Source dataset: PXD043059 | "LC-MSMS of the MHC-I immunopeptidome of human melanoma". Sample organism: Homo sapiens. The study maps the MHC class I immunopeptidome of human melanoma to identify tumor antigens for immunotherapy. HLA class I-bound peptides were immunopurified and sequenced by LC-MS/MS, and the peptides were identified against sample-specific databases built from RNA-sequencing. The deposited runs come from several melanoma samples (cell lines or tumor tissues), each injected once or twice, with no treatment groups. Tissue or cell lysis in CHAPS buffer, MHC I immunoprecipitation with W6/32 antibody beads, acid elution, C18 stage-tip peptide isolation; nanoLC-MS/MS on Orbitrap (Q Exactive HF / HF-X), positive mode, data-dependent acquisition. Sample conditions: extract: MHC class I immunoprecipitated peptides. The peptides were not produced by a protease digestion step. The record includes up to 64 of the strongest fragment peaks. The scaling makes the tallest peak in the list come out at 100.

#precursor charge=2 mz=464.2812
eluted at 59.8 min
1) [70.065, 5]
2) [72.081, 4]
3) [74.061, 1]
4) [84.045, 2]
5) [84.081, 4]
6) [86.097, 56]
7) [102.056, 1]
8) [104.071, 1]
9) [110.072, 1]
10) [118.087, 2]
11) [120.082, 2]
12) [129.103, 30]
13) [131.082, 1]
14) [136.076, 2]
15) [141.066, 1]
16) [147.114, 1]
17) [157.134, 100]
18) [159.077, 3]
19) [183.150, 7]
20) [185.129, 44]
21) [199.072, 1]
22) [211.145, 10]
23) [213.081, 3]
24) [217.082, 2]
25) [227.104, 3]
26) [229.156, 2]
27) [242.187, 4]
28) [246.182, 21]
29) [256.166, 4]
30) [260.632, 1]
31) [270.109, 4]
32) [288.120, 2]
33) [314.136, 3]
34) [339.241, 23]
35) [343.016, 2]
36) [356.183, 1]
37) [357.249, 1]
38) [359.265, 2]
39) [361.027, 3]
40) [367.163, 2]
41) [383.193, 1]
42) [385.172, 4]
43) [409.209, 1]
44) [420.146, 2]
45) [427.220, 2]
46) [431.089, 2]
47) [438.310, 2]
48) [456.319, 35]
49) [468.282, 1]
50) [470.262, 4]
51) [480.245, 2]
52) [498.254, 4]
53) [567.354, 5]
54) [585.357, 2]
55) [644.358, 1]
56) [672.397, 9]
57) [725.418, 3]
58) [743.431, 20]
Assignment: ALASEPLKV, probability 0.99
Mods: none
Formula: C42H74N10O13
Monoisotopic mass: 926.5437 Da
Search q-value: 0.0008
From protein: Oxidation resistance protein 1 (OXR1, Q8N573)
Protein positions: 777-785
Neutral mass: 926.548 Da
Fragment annotation: Imm-P (70.065), Imm-V (72.081), Imm-E-H2O (84.045), Imm-K-NH3 (84.081), Imm-L/I (86.097), Imm-E (102.056), y1 (118.087), AS-CO internal (131.082), AS-H2O internal (141.066), a2 (157.134), AS internal (159.077), PL-CO internal (183.150), b2 (185.129), SE-H2O internal (199.072), PL internal (211.145), SE internal (217.082), EP internal (227.104), y2-NH3 (229.156), LK internal (242.187), y2 (246.182), b3 (256.166), ASE-H2O internal (270.109), ASE internal (288.120), SEP internal (314.136), PLK internal (339.241), y3 (359.265), ASEP internal (385.172), SEPL internal (427.220), y4-H2O (438.310), y4 (456.319), EPLK internal (468.282), y5-H2O (567.354), y5 (585.357), y6 (672.397), y7-H2O (725.418), y7 (743.431)